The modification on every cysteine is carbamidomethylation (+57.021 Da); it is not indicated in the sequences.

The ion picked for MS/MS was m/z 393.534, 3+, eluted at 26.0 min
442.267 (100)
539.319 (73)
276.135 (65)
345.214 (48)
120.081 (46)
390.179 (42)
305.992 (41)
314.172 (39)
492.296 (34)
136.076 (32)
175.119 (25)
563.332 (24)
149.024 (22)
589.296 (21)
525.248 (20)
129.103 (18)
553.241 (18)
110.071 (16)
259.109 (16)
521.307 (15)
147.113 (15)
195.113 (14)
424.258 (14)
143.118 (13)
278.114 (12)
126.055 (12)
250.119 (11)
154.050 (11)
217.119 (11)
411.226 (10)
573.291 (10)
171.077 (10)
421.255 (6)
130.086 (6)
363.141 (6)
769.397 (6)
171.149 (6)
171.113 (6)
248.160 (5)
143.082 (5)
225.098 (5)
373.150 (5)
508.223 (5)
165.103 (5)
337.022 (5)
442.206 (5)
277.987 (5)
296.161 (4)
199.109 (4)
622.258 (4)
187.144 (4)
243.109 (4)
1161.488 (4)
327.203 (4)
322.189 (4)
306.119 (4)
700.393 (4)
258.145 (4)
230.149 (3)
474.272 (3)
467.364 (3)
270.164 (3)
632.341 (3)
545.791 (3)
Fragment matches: 147.11 [y1], 248.16 [y2], 345.21 [y3], 442.27 [y4], 539.32 [y5], 270.16 [y5++], 276.14 [b2], 390.18 [b3], 553.24 [b4], 129.10 [y1-H2O], 130.09 [y1-NH3], 230.15 [y2-H2O], 327.20 [y3-H2O], 424.26 [y4-H2O], 521.31 [y5-H2O], 259.11 [b2-NH3], 373.15 [b3-NH3], 622.26 [b5-H2O], 525.25 [a4], 171.11 [internal PT-CO], 195.11 [internal PP], 199.11 [internal PT], 243.11 [internal QN], 250.12 [internal NY-CO], 278.11 [internal NY], 296.16 [internal PPT], 120.08 [imm(F)], 136.08 [imm(Y)]
ID: FQNYSPPPTK
Est. probability: 0.99
Modifications: none
Molecular formula: C55H79N13O16
Matched intensity: 61%
Protein: E3 ubiquitin-protein ligase SH3RF2 (SH3RF2, Q8TEC5)
Protein's organism: Homo sapiens
Measured neutral mass: 1177.580 Da
Order not fixed by the main ion series: F1-Q2

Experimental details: Organism of origin: Homo sapiens. The peptides result from digestion with trypsin. Peptide fragmentation: HCD.